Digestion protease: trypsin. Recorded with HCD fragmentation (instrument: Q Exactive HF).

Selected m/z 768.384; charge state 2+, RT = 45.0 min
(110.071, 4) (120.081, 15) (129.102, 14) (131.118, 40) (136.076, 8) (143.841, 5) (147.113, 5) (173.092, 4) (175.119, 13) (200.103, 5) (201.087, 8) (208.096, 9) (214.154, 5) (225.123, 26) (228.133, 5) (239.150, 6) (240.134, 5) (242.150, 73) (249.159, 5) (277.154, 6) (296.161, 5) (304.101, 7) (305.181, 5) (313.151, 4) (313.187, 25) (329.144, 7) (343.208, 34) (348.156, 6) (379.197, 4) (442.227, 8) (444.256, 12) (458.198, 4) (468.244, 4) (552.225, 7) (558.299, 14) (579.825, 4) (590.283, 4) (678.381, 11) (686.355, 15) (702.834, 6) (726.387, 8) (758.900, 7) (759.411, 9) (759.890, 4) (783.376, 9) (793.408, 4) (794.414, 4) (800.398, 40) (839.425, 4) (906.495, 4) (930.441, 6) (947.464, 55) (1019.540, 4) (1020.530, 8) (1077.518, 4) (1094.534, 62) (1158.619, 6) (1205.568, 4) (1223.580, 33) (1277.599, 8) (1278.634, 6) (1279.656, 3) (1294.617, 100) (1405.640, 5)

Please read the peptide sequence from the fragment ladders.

The precursor is at m/z 768.384, its charge is 2+, and its neutral mass is 1534.753 Da.

For the y series, read from the C-terminus and start from water plus a proton (19.018):
y1 175.119: +156.101 = R
y3 343.208: +168.089 = a gap that may be A + P (this step gives no order)
y4 444.256: +101.048 = T
y5 558.299: +114.043 = N
y6 686.355: +128.056 = Q
y7 800.398: +114.043 = N
y8 947.464: +147.066 = F
y9 1094.534: +147.070 = F
y10 1223.580: +129.046 = E
y11 1294.617: +71.037 = A
Step from the last y ion to MH+: 241.14 = a gap that may be L/I + Q (this step gives no order)

b series, reading in from the N-terminus, initial value a proton (1.007):
b2 242.150: +241.143 = a gap that may be L/I + Q (this step gives no order)
b3 313.187: +71.037 = A
b4 442.227: +129.040 = E

Combined: <gap 241.143>AEFFNQNT<gap 168.089>R. These steps give only the mass of each gap.

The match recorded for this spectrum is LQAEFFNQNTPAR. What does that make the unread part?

241.143 Da is LQ, whose residues add up to 241.143.
168.089 Da is PA, whose residues add up to 168.090.
Total: 1534.753 Da calculated, 1534.753 Da from the precursor.

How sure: 99%
Labelled peaks:
imm. F	120.081
int AE-CO	173.092
y1	175.119
int QA	200.103
int AE	201.087
a2	214.154
b2-NH3	225.123
b2	242.150
b3-NH3	296.161
int NTP	313.151
b3	313.187
int QAE	329.144
y3	343.208
int AEF	348.156
b4	442.227
y4	444.256
int NQNT	458.198
y5	558.299
y6	686.355
y12-H2O^2	702.834
y7-NH3	783.376
y7	800.398
y8-NH3	930.441
y8	947.464
y9-NH3	1077.518
y9	1094.534
y10-H2O	1205.568
y10	1223.580
y11-NH3	1277.599
y11	1294.617
y12-NH3	1405.640